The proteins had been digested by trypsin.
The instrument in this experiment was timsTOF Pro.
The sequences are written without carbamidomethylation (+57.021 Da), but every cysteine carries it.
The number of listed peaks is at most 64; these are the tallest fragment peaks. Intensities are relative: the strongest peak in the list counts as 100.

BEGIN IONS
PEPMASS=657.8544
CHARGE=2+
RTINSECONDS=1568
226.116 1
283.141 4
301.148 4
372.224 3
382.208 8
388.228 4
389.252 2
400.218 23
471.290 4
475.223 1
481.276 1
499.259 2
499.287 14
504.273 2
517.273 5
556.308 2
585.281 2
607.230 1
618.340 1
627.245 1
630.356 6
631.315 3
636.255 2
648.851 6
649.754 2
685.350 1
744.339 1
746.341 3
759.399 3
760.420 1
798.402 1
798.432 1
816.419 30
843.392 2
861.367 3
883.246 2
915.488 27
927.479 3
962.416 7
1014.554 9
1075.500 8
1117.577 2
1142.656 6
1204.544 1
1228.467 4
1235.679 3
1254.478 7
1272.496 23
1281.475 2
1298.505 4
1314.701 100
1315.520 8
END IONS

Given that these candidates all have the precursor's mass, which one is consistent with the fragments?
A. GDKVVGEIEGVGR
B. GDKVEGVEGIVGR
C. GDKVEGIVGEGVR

A fits best.

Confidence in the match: secure, 99%
Annotation: 283.141 = b3-18, 301.148 = b3, 372.224 = a4, 382.208 = b4-18, 388.228 = y4, 400.218 = b4, 471.290 = a5, 481.276 = b5-18, 499.259 = y5-18, 499.287 = b5, 517.273 = y5, 556.308 = b6, 630.356 = y6, 648.851 = p-18^2, 685.350 = b7, 759.399 = y7, 798.402 = y8-18, 798.432 = b8, 816.419 = y8, 915.488 = y9, 927.479 = b9, 1014.554 = y10, 1142.656 = y11, 1314.701 = p